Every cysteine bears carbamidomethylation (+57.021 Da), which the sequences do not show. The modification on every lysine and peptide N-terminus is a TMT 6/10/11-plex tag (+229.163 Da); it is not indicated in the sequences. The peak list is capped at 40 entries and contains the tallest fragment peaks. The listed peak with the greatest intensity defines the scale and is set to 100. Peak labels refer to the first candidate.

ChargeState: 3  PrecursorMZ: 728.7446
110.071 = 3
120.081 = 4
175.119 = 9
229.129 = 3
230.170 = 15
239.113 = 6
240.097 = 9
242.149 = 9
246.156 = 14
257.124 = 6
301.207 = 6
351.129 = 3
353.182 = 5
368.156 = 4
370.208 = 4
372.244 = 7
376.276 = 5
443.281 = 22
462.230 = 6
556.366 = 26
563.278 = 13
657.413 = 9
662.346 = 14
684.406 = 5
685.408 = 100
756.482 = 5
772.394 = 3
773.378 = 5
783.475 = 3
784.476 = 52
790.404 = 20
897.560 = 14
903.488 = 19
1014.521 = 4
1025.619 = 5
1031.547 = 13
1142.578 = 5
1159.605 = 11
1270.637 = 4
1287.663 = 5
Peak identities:
175.119	y1 +R
246.156	y2 +A
462.230	y4 +SE
563.278	y5 +T
662.346	y6 +V
790.404	y7 +Q
903.488	y8 +L
1031.547	y9 +Q
1159.605	y10 +Q
1287.663	y11 +Q
301.207	b1 +A
372.244	b2 +A
443.281	b3 +A
556.366	b4 +L
685.408	b5 +E
784.476	b6 +V
897.560	b7 +L
1025.619	b8 +Q
229.129	y2-NH3
772.394	y7-H2O
773.378	y7-NH3
1014.521	y9-NH3
1142.578	y10-NH3
1270.637	y11-NH3
657.413	a5
756.482	a6
242.149	internal LQ
257.124	internal QQ
370.208	internal LQQ
230.170	tag ion
First choice: AAALEVLQQQLQVTSEAR
Confidence: 0.99
PTMs: only the fixed ones; Molecular formula: C91[13C]4H163N26[15N]O31; Monoisotopic mass: 2183.2113 Da; Precursor error: +0.3 ppm; Cleavages seen: 16 of 17; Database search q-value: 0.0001; Stretches of unproven order: S15-E16

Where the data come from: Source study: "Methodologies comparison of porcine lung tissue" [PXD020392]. Biological source: Sus scrofa domesticus. Sample conditions: material: lung tissue; tmt mix: control and hydrogen sulfide inhalation lung samples; fraction: fraction 4. The digest was prepared with trypsin. Instrument and fragmentation method: Orbitrap Fusion Lumos, HCD.